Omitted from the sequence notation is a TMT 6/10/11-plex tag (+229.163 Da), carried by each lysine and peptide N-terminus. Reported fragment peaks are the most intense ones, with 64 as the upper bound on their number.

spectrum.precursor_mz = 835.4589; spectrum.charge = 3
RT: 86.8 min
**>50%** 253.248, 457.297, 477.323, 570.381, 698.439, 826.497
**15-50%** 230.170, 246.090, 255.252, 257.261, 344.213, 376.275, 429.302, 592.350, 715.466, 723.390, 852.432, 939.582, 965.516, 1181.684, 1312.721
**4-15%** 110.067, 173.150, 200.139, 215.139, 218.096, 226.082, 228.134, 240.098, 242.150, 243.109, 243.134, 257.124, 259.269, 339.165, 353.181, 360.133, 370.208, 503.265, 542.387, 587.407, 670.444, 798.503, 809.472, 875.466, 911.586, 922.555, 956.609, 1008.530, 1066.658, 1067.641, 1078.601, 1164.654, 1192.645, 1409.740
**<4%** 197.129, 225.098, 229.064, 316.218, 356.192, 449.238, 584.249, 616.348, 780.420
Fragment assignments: 376.275 -> y1 +K | 477.323 -> y2 +T | 592.350 -> y3 +D | 723.390 -> y4 +M | 852.432 -> y5 +E | 965.516 -> y6 +I | 1078.601 -> y7 +I | 1192.645 -> y8 +N | 344.213 -> b1 +N | 457.297 -> b2 +I | 570.381 -> b3 +L | 698.439 -> b4 +Q | 826.497 -> b5 +Q | 939.582 -> b6 +L | 1067.641 -> b7 +Q | 1181.684 -> b8 +N | 1312.721 -> b9 +M | 809.472 -> b5-NH3 | 922.555 -> b6-NH3 | 1164.654 -> b8-NH3 | 1409.740 -> b10-NH3 | 316.218 -> a1 | 429.302 -> a2 | 542.387 -> a3 | 670.444 -> a4 | 798.503 -> a5 | 911.586 -> a6 | 200.139 -> internal NI-CO | 215.139 -> internal IE-CO | 218.096 -> internal NM-CO | 228.134 -> internal NI | 242.150 -> internal LQ | 243.109 -> internal QN | 243.134 -> internal IE | 246.090 -> internal NM | 257.124 -> internal QQ | 356.192 -> internal LQN | 360.133 -> internal NMN | 370.208 -> internal LQQ | 230.170 -> cleaved tag
Peptide candidates:
1) NILQQLQNMNIIEMDTK	99%
PTMs: only the fixed ones
Monoisotopic mass: 2503.3544 Da
Taxon: Pisum sativum
Order not shown by the fragments: none

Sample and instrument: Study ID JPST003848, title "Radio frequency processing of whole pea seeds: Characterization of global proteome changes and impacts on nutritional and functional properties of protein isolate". In terms of species, the sample is from Lathyrus oleraceus subsp. oleraceus. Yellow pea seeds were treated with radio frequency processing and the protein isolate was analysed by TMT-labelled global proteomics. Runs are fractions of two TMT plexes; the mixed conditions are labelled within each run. Sample details: material: seed protein isolate. The protease here was trypsin. Acquired on Q Exactive.